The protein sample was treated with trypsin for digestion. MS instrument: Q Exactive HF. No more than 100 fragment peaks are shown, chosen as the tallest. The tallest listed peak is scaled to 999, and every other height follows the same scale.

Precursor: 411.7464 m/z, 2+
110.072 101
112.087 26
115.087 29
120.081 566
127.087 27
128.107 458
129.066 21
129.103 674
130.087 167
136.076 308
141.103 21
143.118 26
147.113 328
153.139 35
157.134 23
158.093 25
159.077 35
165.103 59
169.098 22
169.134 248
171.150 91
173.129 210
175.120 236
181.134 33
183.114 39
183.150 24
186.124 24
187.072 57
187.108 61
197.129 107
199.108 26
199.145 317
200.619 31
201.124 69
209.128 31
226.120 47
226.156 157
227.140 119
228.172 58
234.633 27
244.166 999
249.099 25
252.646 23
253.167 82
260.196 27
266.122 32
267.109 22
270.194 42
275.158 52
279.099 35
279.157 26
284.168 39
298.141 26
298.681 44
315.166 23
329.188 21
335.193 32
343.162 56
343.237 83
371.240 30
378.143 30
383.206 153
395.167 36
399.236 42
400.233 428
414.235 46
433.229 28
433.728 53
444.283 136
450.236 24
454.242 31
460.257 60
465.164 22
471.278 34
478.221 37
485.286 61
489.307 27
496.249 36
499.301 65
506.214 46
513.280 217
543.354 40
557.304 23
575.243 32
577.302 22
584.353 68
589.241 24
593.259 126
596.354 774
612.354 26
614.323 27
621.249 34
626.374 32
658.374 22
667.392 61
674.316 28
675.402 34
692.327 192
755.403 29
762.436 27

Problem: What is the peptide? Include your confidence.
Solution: {"KVVDHPK": "85%"}

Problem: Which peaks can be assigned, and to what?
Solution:
110.07 → immonium H
129.10 → y1-H2O
130.09 → y1-NH3
147.11 → y1
226.16 → y2-H2O
227.14 → y2-NH3
228.17 → b2
244.17 → y2
496.25 → y4
577.30 → y5-H2O
658.37 → b6-H2O